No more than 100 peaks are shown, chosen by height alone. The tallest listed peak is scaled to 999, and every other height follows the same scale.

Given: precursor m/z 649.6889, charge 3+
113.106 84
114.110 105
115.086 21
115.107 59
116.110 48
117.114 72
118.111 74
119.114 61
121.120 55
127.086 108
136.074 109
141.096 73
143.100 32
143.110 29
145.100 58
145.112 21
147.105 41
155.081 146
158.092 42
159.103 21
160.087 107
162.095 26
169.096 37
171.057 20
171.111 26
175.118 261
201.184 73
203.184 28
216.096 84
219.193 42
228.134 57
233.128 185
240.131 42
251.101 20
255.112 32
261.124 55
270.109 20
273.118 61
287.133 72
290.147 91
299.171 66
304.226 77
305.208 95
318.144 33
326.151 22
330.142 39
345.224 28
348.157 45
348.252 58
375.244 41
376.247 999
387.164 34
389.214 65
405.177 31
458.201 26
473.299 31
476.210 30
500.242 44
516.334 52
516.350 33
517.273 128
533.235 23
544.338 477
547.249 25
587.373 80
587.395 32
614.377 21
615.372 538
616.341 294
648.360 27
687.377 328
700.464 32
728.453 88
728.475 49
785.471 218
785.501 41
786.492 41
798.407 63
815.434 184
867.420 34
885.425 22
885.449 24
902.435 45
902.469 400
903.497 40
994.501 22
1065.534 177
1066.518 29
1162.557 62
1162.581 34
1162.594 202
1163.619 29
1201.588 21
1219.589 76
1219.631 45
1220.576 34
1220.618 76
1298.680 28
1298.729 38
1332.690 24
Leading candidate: (itraq8)-APAAIGPYSQAVQVDR (confident)
PTMs: an iTRAQ 8-plex tag on the N-terminus
Elemental formula: C79[13C]7H139N24[15N]O26
Monoisotopic mass: 1946.0528 Da
Mass error: -4.1 ppm
Matched intensity: 76%
Bond coverage: 15 of 15
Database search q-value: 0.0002
Observed mass: 1946.045 Da
Stretches of unproven order: none
Assigned peaks:
m/z 113.106: tag reporter
m/z 114.110: tag reporter
m/z 115.107: tag reporter
m/z 116.110: tag reporter
m/z 117.114: tag reporter
m/z 118.111: tag reporter
m/z 119.114: tag reporter
m/z 121.120: tag reporter
m/z 127.086: GP-CO internal
m/z 136.074: immonium Y
m/z 155.081: GP internal
m/z 158.092: y1-NH3
m/z 169.096: PA internal
m/z 171.111: IG internal
m/z 175.118: y1
m/z 216.096: SQ internal
m/z 228.134: VQ internal
m/z 233.128: PY-CO internal
m/z 240.131: PAA internal
m/z 251.101: YS internal
m/z 261.124: PY internal
m/z 273.118: y2-NH3
m/z 287.133: SQA internal
m/z 290.147: y2
m/z 299.171: QAV internal
m/z 318.144: GPY internal
m/z 330.142: PYS-H2O internal
m/z 348.157: PYS internal
m/z 348.252: a1
m/z 376.247: b1
m/z 389.214: y3
m/z 405.177: GPYS internal
m/z 473.299: b2
m/z 476.210: PYSQ internal
m/z 500.242: y4-NH3
m/z 516.350: a3
m/z 517.273: y4
m/z 544.338: b3
m/z 547.249: PYSQA internal
m/z 615.372: b4
m/z 616.341: y5
m/z 687.377: y6
m/z 700.464: a5
m/z 728.453: b5
m/z 785.471: b6
m/z 798.407: y7-NH3
m/z 815.434: y7
m/z 885.449: y8-NH3
m/z 902.469: y8
m/z 1065.534: y9
m/z 1162.581: y10
m/z 1201.588: y11-H2O
m/z 1219.589: y11
m/z 1332.690: y12

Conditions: Derived from Mus musculus. An isogenic pair of normal and Ras-transformed NIH-3T3 mouse fibroblasts was used to test how three chemically different Hsp90 inhibitors (geldanamycin, PU-H71, pochoxime A) change the proteome, and whether transformed cells are more sensitive. Cells were treated at IC25 doses or with DMSO for 24 h, and the eight conditions were multiplexed with iTRAQ 8-plex in three biological experiments, each fractionated before LC-MS/MS. Digestion of the proteins employed trypsin. Mass spectrometer used: TripleTOF 5600.